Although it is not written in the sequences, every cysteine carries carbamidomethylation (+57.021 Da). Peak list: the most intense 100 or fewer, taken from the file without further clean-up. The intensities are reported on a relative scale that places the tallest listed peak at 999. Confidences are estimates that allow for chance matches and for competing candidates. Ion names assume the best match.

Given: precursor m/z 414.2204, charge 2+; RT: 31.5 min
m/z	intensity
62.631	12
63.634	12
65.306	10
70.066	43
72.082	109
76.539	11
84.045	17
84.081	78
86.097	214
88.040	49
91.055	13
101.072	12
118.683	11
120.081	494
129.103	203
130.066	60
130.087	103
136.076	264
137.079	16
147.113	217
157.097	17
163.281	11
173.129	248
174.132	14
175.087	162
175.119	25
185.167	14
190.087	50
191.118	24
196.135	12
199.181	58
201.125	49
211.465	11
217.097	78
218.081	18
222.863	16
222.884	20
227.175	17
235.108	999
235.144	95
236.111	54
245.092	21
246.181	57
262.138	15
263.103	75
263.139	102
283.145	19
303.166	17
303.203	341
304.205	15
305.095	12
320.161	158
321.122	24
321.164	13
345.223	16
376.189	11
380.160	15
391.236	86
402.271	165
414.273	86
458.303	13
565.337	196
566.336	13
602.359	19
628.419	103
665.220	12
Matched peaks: 72.08 -> V immonium, 84.08 -> K-NH3 immonium, 88.04 -> a1, 120.08 -> F immonium, 129.10 -> y1-H2O, 130.09 -> y1-NH3, 136.08 -> Y immonium, 137.08 -> Y immonium isotope, 147.11 -> y1, 157.10 -> VG internal, 235.11 -> a2, 235.14 -> YV-CO internal, 236.11 -> a2 isotope, 245.09 -> b2-H2O, 246.18 -> y2, 263.10 -> b2, 263.14 -> YV internal, 303.20 -> y3, 304.21 -> y3 isotope, 320.16 -> YVG internal, 321.16 -> YVG internal isotope, 402.27 -> y4, 565.34 -> y5, 566.34 -> y5 isotope
Interpretation: DFYVGVK
Match probability: 0.99
Other contenders: none
Formula: C40H58N8O11 | Theoretical neutral mass: 826.4225 Da | Precursor mass error: +4.5 ppm | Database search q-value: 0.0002 | Protein: Uncharacterized protein (SMACR_08951, A0A8S8ZRW8) | Position in protein: 417-423 | Neutral mass: 826.426 Da | Stretches of unproven order: D1-F2

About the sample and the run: The sample originates from Sordaria macrospora. Experimental condition: genotype: wild type; medium: SWG medium. Protein digestion was performed with trypsin. MS/MS on Q Exactive HF, fragmentation by HCD.